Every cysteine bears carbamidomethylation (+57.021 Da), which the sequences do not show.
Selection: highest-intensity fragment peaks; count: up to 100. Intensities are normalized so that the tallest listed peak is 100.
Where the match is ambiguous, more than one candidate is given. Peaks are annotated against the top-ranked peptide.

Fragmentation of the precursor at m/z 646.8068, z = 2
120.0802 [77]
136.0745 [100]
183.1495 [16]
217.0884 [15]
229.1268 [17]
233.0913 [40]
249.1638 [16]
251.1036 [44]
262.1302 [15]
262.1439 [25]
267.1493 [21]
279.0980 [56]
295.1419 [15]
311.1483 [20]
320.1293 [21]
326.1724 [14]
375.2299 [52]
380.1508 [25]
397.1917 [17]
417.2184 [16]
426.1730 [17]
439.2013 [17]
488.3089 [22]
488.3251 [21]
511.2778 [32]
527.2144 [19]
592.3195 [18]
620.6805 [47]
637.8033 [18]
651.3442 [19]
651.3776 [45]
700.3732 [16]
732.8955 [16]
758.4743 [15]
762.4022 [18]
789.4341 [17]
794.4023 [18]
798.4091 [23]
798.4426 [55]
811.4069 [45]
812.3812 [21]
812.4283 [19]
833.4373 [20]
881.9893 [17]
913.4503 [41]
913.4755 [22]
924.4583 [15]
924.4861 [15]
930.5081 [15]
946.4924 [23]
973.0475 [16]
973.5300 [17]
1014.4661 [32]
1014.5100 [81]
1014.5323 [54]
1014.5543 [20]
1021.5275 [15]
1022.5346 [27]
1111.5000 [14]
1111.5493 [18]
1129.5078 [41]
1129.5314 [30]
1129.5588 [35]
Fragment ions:
262.14: y2+ +DK
375.23: y3+ +L
488.31: y4+ +I
651.38: y5+ +Y
798.44: y6+ +F
913.48: y7+ +D
1014.51: y8+ +T
1129.53: y9+ +D
279.10: b2+ +YD
380.15: b3+ +T
1111.55: y9-H2O+
251.10: a2+
637.80: p-H2O++
527.21: internal TDFY
120.08: imm F
136.07: imm Y
Leading candidate: YDTDFYILDK
Match confidence: firm
Mass error: +1.4 ppm | Explained intensity: 40% | Bonds covered: 8 of 9 | Observed mass: 1291.599 Da

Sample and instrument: This one is from Homo sapiens. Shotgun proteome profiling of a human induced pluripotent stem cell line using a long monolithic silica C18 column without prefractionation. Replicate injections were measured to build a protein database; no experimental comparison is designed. Experimental condition: material: induced pluripotent stem cells; strain: 32R1-P32. The proteins underwent trypsin digestion. Instrument used: TripleTOF 5600.